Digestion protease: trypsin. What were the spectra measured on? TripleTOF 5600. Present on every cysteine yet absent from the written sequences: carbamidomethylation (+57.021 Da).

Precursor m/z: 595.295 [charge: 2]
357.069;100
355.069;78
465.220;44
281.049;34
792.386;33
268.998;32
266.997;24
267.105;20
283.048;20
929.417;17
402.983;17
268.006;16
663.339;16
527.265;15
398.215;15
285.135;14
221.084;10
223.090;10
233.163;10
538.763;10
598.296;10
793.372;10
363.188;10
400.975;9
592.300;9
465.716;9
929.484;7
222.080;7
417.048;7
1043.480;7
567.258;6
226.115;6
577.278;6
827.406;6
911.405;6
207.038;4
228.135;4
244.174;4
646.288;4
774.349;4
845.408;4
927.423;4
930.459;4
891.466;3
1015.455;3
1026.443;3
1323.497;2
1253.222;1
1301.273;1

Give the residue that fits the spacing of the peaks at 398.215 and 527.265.
It works out to 129.050, which fits glutamate (E) (residue mass 129.043).

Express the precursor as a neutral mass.
M = (m/z − 1.00728) × 2 = 1188.575 Da.

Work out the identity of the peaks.
y8^2 465.220, y7 792.386, y8 929.417, y6 663.339, b4 527.265, b3 398.215, a2 233.163, y9^2 538.763, b5 598.296, y3 363.188, y5 592.300, b9 1043.480, b7 827.406, y8-H2O 911.405, y7-H2O 774.349, b9-NH3 1026.443

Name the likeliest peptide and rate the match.
LFHEATQTDK, firm, 99%

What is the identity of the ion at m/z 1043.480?
The ion b9 accounts for m/z 1043.480: the first 9 residues (LFHEATQTD), charge 1+.